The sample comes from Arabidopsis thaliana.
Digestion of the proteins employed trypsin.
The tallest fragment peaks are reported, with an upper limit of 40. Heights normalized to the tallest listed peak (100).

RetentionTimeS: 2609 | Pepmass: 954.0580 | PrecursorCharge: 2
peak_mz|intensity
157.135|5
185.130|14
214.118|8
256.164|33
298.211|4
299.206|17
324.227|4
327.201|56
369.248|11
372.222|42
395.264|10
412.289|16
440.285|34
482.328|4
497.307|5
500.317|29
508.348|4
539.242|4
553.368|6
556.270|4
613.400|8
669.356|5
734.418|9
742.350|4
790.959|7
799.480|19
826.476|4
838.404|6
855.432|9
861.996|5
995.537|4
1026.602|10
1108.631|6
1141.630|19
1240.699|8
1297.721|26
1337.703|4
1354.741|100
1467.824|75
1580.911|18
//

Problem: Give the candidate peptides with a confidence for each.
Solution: {"LAAAILGGVDNIWIKPGAK": "near certain, 99%"}

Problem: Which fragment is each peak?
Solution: 1354.741 y13, 1467.824 y14, 327.201 b4, 372.222 y4, 440.285 b5, 256.164 b3, 500.317 y5, 1297.721 y12, 799.480 y7, 1141.630 y10, 1580.911 y15, 299.206 a4, 412.289 a5, 185.130 b2, 369.248 AAIL internal, 1026.602 y9, 734.418 y14^2, 1240.699 y11, 214.118 AAA internal, 613.400 y6, 790.959 y15^2, 1108.631 b12, 553.368 b6, 157.135 a2, 861.996 y17^2, 669.356 y13-NH3^2, 298.211 AIL internal, 826.476 y16^2

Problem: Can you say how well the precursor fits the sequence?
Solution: The theoretical m/z is 954.0593, which gives an error of -1.3 ppm.

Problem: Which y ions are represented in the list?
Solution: y4, y5, y6, y7, y9, y10, y11, y12, y13, y14, y15, y16 and y17.

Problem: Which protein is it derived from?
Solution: rRNA 2'-O-methyltransferase fibrillarin 1 (FIB1, Q9FEF8), residues 128 to 146 (not unique: other genes encoding it, 4).

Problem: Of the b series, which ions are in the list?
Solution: b2, b3, b4, b5, b6 and b12.